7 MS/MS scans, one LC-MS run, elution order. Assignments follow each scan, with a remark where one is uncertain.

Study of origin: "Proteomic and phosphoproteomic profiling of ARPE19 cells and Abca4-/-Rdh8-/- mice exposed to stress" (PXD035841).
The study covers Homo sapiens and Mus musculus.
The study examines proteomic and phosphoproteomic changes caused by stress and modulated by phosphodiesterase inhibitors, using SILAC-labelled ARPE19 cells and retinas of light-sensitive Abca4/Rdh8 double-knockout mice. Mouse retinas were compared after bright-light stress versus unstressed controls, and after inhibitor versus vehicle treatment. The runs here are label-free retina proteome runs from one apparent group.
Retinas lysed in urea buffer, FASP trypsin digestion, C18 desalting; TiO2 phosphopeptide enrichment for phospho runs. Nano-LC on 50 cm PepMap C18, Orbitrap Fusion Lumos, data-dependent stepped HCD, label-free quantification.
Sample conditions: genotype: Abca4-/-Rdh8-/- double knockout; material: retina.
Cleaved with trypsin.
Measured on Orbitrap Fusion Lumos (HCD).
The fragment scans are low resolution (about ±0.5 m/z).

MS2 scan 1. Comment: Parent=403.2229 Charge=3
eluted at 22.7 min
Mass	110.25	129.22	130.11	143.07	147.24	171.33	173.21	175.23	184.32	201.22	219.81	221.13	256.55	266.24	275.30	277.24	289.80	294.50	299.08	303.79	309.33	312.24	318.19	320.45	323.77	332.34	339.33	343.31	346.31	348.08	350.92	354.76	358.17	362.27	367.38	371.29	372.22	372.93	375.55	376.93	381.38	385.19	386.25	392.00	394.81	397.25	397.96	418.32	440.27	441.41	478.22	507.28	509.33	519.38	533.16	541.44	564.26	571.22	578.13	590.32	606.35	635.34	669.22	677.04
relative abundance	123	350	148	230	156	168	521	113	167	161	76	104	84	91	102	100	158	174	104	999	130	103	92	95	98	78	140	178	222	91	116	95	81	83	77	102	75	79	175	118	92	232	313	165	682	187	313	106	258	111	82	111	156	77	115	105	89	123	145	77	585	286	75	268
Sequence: RHSGTGATPPVK
Probability correct: 0.99
Runners-up: n/a
Peak identities:
147.24 → y1
343.31 → y3
440.27 → y4
541.44 → y5
669.22 → y7
381.38 → b3
219.81 → b4(2+)
277.24 → b2-NH3
266.24 → a2
129.22 → a1 or y1-H2O
110.25 → immonium H

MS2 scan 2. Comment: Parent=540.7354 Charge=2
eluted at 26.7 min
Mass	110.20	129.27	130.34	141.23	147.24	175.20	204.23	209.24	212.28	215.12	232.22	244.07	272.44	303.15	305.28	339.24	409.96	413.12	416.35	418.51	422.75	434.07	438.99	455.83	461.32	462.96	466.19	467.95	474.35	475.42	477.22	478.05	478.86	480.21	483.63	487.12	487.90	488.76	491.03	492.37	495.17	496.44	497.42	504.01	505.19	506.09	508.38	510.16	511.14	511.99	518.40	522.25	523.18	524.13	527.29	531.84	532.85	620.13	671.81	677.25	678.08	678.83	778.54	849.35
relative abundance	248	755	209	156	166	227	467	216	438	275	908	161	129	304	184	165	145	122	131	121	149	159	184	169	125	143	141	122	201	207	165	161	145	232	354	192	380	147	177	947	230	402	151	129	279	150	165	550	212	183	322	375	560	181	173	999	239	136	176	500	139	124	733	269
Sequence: AC[+57.0215]ATGGEETGK
Probability correct: 0.99
Runners-up: n/a
Peak identities:
147.24 → y1
305.28 → y3
677.25 → y7
339.24 → y7(2+)
778.54 → y8
849.35 → y9
232.22 → b2
303.15 → b3
461.32 → b5
518.40 → b6
129.27 → y1-H2O
204.23 → y2 or a2
531.84 → precursor-H2O(2+)
678.08 → y7 M+1

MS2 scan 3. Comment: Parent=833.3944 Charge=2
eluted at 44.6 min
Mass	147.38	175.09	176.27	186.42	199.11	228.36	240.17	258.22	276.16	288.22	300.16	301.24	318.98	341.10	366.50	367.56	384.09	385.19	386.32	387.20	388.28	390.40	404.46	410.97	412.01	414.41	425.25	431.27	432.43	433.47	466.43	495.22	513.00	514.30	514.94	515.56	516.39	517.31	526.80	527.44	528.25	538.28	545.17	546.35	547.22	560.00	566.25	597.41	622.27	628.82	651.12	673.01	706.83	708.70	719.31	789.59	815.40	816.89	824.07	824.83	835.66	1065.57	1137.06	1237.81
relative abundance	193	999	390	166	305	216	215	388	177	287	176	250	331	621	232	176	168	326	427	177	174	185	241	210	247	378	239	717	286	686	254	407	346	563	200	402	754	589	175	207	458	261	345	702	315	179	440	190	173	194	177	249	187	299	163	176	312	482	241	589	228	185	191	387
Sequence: QGDGATAC[+57.0215]TSSILQEK
Probability correct: 0.99
Runners-up: n/a
Peak identities:
276.16 → y2
404.46 → y3
1065.57 → y9
1237.81 → y11
301.24 → b3
341.10 → b4-NH3
410.97 → b5-H2O
412.01 → b5-NH3

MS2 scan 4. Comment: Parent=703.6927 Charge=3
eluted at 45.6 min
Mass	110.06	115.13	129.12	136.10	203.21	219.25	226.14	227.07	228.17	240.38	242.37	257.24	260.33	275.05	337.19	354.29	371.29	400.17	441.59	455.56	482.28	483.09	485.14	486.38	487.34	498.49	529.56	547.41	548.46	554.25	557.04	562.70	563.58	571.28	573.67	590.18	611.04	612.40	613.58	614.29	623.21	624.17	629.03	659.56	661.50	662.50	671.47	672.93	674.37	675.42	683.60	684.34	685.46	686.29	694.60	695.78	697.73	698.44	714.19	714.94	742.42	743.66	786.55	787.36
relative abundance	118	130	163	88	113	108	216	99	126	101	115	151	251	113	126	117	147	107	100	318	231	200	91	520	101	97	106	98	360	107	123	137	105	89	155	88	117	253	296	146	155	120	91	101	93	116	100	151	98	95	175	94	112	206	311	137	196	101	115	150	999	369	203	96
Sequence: EPEEEQQKQQLQEQPLK
Probability correct: 0.45
Runners-up: n/a
Peak identities:
260.33 → y2
485.14 → b4
614.29 → b5 or y5
684.34 → b11(2+) or y11(2+)
742.42 → y6 or b6

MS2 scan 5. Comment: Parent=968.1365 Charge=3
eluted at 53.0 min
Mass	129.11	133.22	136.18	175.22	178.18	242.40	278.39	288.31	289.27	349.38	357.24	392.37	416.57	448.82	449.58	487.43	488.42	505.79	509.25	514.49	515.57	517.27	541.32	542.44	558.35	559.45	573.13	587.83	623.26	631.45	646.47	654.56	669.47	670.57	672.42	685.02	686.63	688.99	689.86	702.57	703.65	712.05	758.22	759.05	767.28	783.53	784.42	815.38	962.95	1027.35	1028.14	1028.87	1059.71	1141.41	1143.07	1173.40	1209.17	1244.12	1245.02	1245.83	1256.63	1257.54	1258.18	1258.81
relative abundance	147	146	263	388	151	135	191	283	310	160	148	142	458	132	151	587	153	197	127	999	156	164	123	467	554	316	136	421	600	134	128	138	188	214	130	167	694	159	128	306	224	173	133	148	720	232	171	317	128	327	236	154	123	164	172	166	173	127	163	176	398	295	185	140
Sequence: unknown

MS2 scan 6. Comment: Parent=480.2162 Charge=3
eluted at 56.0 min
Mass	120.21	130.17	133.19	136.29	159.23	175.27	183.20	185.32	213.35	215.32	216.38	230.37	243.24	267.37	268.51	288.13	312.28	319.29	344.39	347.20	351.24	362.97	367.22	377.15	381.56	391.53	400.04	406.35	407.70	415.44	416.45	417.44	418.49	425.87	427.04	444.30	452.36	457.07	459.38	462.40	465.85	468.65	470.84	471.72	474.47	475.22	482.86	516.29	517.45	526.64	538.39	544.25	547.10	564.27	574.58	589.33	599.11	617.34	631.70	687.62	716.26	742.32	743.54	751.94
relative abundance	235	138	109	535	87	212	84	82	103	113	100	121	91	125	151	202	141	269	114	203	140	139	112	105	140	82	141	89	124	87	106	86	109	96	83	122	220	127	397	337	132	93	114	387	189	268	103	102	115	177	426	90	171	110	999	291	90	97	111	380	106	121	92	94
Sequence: EEEPDSDYSVIR
Probability correct: 0.95
Runners-up: n/a
Peak identities:
175.27 → y1
288.13 → y2
377.15 → y6(2+)
344.39 → b6(2+)
526.64 → y9(2+) or b9(2+)
136.29 → immonium Y

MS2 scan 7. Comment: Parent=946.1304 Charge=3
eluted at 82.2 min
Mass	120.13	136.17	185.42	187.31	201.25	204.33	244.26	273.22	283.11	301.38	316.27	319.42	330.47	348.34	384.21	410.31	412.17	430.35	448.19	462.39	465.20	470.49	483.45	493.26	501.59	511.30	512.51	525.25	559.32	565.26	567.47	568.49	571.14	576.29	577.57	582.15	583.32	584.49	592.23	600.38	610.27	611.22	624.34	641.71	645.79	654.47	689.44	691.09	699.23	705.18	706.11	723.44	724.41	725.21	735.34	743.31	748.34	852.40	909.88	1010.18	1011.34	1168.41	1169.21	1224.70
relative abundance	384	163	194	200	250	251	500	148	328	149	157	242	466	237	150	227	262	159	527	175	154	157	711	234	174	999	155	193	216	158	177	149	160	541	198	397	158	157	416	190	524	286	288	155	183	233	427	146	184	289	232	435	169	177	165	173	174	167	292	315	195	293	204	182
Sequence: VTFYVLENGQC[+57.0215]SLTTITGYLQEDGK
Probability correct: 0.99
Runners-up: n/a
Peak identities:
204.33 → y2
319.42 → y3
448.19 → y4
576.29 → y5
689.44 → y6
1224.70 → y11
201.25 → b2
348.34 → b3
511.30 → b4
610.27 → b5
723.44 → b6
430.35 → y4-H2O
559.32 → y5-NH3
493.26 → b4-H2O
691.09 → b12-H2O(2+)
852.40 → y7 or b7
120.13 → immonium F
136.17 → immonium Y
724.41 → b6 M+1